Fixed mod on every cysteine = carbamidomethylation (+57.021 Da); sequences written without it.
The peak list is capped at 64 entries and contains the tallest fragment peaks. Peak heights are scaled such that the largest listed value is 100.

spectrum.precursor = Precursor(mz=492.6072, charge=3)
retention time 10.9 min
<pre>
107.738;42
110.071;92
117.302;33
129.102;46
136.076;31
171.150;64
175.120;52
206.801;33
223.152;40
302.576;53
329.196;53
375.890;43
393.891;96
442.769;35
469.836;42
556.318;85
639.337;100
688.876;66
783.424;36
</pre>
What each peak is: 175.12 [y1+] | 329.20 [y3+] | 556.32 [y5+] | 639.34 [y11++] | 688.88 [y12++] | 783.42 [b7+] | 171.15 [a2+] | 110.07 [H immonium]
Putative peptide: VVERPTTHNLGPR (0.99)
Chemical formula: C63H106N22O19 | Calculated monoisotopic mass: 1474.8005 Da | Explained intensity: 53% | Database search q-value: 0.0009 | Protein: Coatomer subunit beta (ASPBRDRAFT_174744, A0A1L9UQ15) | Location: 776-788 | Protein's organism: Aspergillus brasiliensis | Order not shown by the fragments: E3-T7, N9-L10, G11-P12

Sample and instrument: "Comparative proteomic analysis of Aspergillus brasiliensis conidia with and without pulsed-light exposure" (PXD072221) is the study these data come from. Sample: Aspergillus brasiliensis CBS 101740. Sample details: strain: CBS 101740; material: conidia; treatment: untreated control; dose: 0 J/cm2. Proteins were subjected to digestion with trypsin. Recorded on Q Exactive HF.